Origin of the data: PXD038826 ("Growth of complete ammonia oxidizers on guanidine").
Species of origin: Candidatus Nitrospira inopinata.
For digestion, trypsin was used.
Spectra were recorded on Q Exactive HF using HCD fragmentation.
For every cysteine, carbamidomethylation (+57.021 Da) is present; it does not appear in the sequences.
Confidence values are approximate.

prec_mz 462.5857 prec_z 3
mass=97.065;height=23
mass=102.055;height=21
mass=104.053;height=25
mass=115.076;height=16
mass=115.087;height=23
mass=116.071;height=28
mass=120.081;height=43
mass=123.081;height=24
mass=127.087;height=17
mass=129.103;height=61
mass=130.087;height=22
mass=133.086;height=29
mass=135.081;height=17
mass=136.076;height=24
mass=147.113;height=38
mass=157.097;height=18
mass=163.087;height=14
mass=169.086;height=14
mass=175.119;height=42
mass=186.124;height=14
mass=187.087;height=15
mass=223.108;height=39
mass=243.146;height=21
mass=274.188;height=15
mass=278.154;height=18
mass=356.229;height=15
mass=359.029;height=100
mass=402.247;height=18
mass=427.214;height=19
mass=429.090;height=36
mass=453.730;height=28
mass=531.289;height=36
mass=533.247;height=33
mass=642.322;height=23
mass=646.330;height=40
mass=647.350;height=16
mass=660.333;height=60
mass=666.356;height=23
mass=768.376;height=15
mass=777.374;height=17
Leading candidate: AK[Carbamyl]LEQIEENLR, 0.80; else [Carbamyl]-AKLEQIEENLR, 0.10
These differ only in where the modification sits.
Protein: Hydroxylamine dehydrogenase (hao, A0A0S4KTM8); Protein positions: 142-152; Observed mass: 1384.735 Da
Annotation (first sequence): 660.333 = y5 | 175.119 = y1 | 531.289 = y4 | 642.322 = y5-18 | 102.055 = imm E | 243.146 = b2 | 402.247 = y3 | 356.229 = b3